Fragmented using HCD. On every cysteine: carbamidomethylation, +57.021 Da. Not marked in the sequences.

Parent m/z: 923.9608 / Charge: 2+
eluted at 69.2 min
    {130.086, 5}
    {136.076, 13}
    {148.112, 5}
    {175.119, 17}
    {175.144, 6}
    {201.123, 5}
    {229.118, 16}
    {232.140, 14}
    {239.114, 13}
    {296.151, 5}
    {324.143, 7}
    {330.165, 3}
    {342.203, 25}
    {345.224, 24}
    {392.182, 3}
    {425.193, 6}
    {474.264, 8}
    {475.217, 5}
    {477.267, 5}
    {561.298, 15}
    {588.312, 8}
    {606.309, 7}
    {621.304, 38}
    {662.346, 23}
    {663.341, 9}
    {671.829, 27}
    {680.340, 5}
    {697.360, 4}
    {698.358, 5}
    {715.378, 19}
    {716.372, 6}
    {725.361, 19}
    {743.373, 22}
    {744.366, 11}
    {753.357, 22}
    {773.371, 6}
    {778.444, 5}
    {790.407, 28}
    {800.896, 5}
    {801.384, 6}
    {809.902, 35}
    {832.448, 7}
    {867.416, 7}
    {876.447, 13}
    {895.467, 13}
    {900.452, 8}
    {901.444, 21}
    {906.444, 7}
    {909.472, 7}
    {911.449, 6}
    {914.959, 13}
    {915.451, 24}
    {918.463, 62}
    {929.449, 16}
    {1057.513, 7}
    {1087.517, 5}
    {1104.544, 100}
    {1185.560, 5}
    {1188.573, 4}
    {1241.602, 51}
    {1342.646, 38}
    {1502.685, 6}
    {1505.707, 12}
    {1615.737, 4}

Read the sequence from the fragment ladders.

Converting the precursor at m/z 923.9608 (2+) to neutral mass gives 1845.907 Da.

y series, read from the C-terminus, beginning at water plus a proton (19.018):
y1 175.119: +156.101 = R
y2 232.140: +57.021 = G
y3 345.224: +113.084 = L/I
y4 474.264: +129.040 = E
y5 561.298: +87.034 = S
y6 662.346: +101.048 = T
y7 790.407: +128.061 = Q
y8 918.463: +128.056 = Q
y9 1104.544: +186.081 = W
y10 1241.602: +137.058 = H
y11 1342.646: +101.044 = T
y12 1505.707: +163.061 = Y
Step from the last y ion to MH+: 341.21 = residues left unassigned

b series, read from the N-terminus, beginning at a proton (1.007):
b2 229.118: +228.111 = a gap that could be D + L/I, or E + V, or M + P
b3 342.203: +113.085 = L/I
b5 606.309: +264.106 = a gap that could be T + Y
b6 743.373: +137.064 = H
b7 929.449: +186.076 = W
b8 1057.513: +128.064 = Q
b9 1185.560: +128.047 = Q
b ion 1502.685: +317.125 = a gap that could be M + W
Last b ion to MH+ minus water: 326.22 = residues left unassigned

So far the sequence reads [228.111 Da]LYTHWQQTSELGR, with masses in place of the unread parts. Each L may be isoleucine.

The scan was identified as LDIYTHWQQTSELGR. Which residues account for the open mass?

228.111 = LD (calculated 228.111)
Total: 1845.901 Da calculated, 1845.907 Da from the precursor.

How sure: almost certain, 99%
Peak identities: 175.119: y1, 232.140: y2, 345.224: y3, 474.264: y4, 561.298: y5, 662.346: y6, 790.407: y7, 918.463: y8, 1104.544: y9, 1241.602: y10, 621.304: y10++, 1342.646: y11, 671.829: y11++, 1505.707: y12, 753.357: y12++, 809.902: y13++, 867.416: y14++, 229.118: b2, 342.203: b3, 606.309: b5, 743.373: b6, 929.449: b7, 1057.513: b8, 1185.560: b9, 1502.685: b12, 773.371: y7-NH3, 900.452: y8-H2O, 901.444: y8-NH3, 1087.517: y9-NH3, 800.896: y13-H2O++, 801.384: y13-NH3++, 725.361: b6-H2O, 911.449: b7-H2O, 201.123: a2, 715.378: a6, 914.959: precursor-H2O++, 915.451: precursor-NH3++, 239.114: int(TH), 296.151: int(HW-CO), 324.143: int(HW), 330.165: int(SEL), 392.182: int(DIY), 425.193: int(THW), 136.076: imm(Y)